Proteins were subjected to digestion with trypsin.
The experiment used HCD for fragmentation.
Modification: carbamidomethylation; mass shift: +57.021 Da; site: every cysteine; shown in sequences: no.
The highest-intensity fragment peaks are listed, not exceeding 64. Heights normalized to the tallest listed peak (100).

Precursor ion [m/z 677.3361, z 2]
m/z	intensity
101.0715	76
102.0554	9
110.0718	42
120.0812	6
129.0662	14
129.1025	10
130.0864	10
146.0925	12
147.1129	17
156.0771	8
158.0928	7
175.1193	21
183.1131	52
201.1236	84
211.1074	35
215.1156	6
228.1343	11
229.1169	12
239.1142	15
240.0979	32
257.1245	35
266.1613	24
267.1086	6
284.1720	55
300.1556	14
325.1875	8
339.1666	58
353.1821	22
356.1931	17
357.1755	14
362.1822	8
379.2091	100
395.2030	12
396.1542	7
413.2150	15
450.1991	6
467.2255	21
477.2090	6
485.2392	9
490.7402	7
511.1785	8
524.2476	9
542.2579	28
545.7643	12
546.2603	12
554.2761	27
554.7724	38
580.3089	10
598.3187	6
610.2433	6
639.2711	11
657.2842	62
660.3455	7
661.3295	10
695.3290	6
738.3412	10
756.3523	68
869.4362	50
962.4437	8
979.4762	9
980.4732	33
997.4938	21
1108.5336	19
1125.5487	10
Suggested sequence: EVQQLVDEEHK
Confidence: 0.99
Modifications: none; Calculated monoisotopic mass: 1352.6572 Da; Matched intensity: 73%; Bonds covered: 9 of 10; Neutral mass: 1352.658 Da
Identified fragments:
* 201.12 = a2
* 101.07 = imm. Q
* 756.35 = y6
* 657.28 = y5
* 339.17 = b3-18
* 284.17 = y2
* 869.44 = y7
* 110.07 = imm. H
* 554.77 = y9-17^2+
* 211.11 = b2-18
* 257.12 = int QQ
* 980.47 = y8-17
* 542.26 = y4
* 554.28 = y9-18^2+
* 266.16 = y2-18
* 997.49 = y8
* 467.23 = b4-18
* 1108.53 = y9-17
* 147.11 = y1
* 356.19 = int VQQ
* 413.22 = y3
* 239.11 = int EH-28
* 357.18 = b3
* 229.12 = b2
* 395.20 = y3-18
* 639.27 = y5-18
* 228.13 = int VQ
* 738.34 = y6-18
* 1125.55 = y9
* 129.10 = y1-18
* 580.31 = b5-18
* 130.09 = y1-17
* 524.25 = y4-18
* 102.06 = a1
* 979.48 = y8-18
* 485.24 = b4
* 511.18 = int DEEH
* 490.74 = y8-17^2+
* 396.15 = int EEH
* 598.32 = b5
* 267.11 = int EH